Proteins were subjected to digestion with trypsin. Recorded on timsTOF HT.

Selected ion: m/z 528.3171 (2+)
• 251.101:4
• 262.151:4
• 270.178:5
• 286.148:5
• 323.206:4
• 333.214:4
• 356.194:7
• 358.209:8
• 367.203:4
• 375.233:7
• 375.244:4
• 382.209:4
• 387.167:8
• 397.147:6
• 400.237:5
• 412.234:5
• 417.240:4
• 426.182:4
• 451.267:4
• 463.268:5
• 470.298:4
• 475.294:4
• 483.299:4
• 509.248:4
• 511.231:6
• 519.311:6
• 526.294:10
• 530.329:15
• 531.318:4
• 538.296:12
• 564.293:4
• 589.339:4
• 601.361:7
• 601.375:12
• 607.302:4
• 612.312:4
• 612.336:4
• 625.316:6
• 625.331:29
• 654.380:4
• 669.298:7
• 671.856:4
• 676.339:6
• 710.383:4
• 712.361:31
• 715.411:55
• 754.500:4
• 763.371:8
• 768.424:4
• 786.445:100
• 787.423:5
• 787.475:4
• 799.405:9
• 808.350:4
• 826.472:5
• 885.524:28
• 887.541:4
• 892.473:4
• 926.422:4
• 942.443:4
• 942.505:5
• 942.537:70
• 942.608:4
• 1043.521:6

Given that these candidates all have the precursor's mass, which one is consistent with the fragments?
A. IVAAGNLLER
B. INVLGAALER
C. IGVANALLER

C.

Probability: 0.99
Annotated peaks:
ion	m/z
y3	417.240
y4	530.329
y5	601.361
y6	715.411
y6^2+	358.209
y7	786.445
y8	885.524
y9	942.537
b3	270.178
b6	526.294
y2-H2O	286.148
y7-H2O	768.424
b4-H2O	323.206
precursor-H2O^2+	519.311
int. VANA	356.194